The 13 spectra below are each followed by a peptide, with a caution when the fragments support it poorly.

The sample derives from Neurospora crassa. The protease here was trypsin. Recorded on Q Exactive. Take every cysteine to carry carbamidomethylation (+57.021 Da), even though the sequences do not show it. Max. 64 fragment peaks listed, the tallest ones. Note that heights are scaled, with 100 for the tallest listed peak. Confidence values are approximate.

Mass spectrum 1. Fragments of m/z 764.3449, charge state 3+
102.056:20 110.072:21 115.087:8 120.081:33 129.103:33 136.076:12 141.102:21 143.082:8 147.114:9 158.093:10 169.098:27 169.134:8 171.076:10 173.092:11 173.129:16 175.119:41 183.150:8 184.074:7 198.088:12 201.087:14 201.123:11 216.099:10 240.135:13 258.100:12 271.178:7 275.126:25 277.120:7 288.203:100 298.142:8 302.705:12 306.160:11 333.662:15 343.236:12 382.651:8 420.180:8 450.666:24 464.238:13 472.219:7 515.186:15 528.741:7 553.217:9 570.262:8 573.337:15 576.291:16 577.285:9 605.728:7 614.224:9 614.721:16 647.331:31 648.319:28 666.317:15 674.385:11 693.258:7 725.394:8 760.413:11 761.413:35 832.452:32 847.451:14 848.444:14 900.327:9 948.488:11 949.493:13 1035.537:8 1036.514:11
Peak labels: none
Proposed peptide: unknown

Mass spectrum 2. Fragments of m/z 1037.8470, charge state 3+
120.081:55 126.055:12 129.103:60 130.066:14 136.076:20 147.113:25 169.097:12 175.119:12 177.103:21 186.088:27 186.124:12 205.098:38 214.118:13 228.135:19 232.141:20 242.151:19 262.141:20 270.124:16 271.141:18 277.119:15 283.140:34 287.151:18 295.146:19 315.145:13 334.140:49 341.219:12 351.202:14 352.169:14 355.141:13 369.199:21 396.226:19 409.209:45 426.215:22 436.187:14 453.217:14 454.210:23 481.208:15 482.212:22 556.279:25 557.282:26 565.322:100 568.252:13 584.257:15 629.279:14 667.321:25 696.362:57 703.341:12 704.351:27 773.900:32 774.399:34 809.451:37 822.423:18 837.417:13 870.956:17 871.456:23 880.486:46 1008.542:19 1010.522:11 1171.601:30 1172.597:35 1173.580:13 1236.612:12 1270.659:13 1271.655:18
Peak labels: none
Proposed peptide: no reliable match

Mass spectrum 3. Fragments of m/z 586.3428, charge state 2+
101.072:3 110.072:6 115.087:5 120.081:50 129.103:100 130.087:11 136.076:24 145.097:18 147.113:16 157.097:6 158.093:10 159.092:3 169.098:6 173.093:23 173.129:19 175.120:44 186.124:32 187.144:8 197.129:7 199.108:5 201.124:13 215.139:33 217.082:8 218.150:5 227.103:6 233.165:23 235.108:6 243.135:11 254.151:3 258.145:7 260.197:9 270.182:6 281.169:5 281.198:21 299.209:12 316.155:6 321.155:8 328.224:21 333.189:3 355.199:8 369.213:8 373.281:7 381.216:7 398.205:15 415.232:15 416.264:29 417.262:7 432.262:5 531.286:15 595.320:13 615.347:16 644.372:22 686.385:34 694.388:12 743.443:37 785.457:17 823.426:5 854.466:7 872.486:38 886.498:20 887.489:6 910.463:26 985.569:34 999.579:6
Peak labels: 101.072: immonium Q, 158.093: y1-NH3, 169.098: b2-NH3, 175.120: y1, 186.124: b2, 281.198: b3-H2O, 299.209: b3, 369.213: b7-H2O 2+, 416.264: y3, 531.286: y4, 644.372: y5, 743.443: y6, 872.486: y7, 985.569: y8
Proposed peptide: GKLEVLDQLR at M+1
Est. probability: 90%
Stretches of unproven order: G1-K2, Q8-L9

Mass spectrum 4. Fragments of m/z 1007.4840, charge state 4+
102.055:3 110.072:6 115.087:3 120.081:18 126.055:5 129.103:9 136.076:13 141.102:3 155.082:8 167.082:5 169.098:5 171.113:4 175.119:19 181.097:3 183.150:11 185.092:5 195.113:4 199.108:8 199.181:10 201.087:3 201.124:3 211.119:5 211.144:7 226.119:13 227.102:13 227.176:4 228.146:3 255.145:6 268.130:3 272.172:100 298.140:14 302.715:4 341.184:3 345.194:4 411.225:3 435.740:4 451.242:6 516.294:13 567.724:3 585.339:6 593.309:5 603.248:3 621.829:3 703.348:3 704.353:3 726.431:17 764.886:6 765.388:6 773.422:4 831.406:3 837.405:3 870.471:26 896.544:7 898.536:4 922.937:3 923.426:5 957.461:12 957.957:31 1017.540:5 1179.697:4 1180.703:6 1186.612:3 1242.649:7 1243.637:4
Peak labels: 102.055: a1, 120.081: immonium F, 175.119: y1, 435.740: y8 2+, 585.339: y5, 621.829: y12 2+, 773.422: y7, 870.471: y8, 1017.540: y9, 1242.649: y12
Proposed peptide: EIKEDKTSEPESEPS[+79.9663]PLPEAITPEAPGAFPSTPAIER
Est. probability: 25%
Runners-up: EIKEDKTSEPESEPSPLPEAIT[+79.9663]PEAPGAFPSTPAIER, probability 20%; EIKEDKTSEPES[+79.9663]EPSPLPEAITPEAPGAFPSTPAIER, probability 5%; EIKEDKTS[+79.9663]EPESEPSPLPEAITPEAPGAFPSTPAIER, probability 5%; none of these, probability 45%
The doubt is over which residue is modified.

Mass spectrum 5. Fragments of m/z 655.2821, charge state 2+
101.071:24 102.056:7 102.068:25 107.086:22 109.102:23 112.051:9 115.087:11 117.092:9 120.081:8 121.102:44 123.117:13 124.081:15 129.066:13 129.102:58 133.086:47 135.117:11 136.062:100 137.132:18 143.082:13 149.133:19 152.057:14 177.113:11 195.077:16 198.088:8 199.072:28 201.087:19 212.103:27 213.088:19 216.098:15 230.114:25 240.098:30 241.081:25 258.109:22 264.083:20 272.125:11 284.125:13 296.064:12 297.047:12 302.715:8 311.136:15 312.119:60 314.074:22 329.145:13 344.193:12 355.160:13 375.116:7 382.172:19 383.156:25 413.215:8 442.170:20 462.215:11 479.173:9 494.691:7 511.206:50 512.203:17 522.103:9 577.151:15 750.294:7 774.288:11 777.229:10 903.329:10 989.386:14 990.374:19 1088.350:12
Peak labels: none
Proposed peptide: none found

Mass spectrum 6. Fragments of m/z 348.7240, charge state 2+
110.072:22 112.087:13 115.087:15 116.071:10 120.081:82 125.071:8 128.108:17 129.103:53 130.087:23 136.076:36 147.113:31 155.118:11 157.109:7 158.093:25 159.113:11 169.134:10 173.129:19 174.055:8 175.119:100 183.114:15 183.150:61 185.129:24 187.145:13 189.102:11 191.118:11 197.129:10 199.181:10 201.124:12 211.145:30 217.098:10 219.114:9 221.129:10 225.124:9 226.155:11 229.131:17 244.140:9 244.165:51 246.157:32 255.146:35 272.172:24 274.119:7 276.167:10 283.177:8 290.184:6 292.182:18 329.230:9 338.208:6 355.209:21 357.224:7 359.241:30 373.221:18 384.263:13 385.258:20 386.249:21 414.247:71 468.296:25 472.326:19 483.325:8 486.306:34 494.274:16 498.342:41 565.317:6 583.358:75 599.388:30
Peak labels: none
Proposed peptide: unassigned

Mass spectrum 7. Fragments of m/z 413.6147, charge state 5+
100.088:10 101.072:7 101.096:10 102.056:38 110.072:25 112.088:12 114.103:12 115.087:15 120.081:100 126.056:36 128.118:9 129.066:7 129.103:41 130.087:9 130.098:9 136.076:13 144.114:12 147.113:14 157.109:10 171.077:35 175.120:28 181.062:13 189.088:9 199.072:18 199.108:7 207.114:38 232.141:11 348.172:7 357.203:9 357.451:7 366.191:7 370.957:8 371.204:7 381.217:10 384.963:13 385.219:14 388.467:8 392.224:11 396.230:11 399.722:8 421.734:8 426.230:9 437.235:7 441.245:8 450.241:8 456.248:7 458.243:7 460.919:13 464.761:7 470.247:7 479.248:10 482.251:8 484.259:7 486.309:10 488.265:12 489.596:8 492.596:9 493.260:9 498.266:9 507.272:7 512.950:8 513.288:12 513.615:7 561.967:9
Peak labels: none
Proposed peptide: unassigned

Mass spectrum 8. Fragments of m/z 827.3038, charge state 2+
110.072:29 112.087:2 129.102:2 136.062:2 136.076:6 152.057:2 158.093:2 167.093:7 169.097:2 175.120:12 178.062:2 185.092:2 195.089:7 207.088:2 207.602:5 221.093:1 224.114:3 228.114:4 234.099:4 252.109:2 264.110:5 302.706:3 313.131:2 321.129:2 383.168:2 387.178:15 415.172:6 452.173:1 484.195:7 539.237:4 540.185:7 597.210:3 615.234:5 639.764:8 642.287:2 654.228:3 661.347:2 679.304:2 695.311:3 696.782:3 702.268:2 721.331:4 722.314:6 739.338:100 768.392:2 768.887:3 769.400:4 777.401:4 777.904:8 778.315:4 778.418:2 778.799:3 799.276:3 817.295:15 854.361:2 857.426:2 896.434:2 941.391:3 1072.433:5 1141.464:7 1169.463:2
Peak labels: none
Proposed peptide: not identified

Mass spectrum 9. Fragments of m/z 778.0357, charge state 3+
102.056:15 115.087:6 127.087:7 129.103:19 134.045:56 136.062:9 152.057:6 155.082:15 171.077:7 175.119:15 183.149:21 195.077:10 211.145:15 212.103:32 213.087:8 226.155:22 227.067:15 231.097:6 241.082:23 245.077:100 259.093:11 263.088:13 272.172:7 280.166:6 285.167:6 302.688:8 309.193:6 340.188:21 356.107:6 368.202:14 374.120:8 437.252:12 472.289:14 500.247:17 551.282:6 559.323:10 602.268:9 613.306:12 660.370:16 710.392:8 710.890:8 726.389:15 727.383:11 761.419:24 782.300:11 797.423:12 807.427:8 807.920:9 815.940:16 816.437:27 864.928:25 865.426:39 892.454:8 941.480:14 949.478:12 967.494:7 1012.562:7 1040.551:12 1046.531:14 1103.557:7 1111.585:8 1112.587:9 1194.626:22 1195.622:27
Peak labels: none
Proposed peptide: unassigned

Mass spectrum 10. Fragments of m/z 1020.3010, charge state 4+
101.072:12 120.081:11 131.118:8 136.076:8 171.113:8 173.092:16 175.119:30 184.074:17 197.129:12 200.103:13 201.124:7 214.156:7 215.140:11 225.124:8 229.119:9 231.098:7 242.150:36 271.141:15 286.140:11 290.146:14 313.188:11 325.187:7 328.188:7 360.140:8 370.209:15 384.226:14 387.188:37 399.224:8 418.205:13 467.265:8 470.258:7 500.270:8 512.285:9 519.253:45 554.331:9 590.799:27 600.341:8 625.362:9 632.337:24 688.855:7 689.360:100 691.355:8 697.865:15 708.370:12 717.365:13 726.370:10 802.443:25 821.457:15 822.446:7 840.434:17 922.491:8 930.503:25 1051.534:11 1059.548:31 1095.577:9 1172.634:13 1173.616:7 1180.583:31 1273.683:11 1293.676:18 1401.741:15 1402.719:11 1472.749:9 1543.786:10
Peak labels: none
Proposed peptide: none found

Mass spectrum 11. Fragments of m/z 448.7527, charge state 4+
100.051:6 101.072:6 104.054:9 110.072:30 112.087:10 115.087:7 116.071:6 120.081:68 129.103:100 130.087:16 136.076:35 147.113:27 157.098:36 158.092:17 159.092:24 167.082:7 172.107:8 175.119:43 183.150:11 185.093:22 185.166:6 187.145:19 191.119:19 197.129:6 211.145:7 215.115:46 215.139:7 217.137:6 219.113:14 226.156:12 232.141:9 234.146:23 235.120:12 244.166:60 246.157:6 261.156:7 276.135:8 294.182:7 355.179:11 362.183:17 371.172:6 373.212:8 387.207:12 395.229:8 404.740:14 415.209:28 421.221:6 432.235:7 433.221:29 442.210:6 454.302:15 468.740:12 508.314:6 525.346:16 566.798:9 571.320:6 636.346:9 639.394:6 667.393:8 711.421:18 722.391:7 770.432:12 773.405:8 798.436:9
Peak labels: none
Proposed peptide: unidentified

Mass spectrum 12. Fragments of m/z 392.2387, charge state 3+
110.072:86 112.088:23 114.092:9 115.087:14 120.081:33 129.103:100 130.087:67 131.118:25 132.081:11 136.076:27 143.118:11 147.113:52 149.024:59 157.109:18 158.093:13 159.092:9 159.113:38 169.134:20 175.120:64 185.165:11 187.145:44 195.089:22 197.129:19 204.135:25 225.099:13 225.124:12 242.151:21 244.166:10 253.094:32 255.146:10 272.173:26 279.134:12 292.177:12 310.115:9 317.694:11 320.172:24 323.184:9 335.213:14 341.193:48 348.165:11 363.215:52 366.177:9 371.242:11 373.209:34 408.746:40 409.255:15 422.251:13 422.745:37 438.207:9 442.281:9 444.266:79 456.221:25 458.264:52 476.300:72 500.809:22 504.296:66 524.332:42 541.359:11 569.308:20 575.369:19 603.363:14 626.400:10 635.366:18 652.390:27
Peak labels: 112.088: immonium R-NH3, 129.103: y1-H2O, 130.087: y1-NH3, 136.076: immonium Y, 147.113: y1, 292.177: a2, 320.172: b2, 422.745: b7 2+, 458.264: b8 2+, 500.809: y9-H2O 2+
Proposed peptide: RYRPGTLALK
Est. probability: 65%
Runners-up: none of these, probability 35%

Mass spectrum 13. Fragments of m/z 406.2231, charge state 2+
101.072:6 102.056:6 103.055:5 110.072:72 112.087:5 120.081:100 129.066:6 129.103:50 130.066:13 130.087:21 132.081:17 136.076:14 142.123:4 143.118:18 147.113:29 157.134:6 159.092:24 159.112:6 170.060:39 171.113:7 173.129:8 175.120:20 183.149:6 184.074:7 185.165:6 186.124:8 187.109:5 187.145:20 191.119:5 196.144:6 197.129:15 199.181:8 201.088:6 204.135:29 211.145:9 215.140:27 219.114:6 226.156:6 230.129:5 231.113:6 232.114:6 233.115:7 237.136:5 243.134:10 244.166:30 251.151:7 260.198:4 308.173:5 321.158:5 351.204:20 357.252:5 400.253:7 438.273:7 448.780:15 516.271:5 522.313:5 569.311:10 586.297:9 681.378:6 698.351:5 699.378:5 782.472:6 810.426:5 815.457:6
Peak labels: none
Proposed peptide: not identified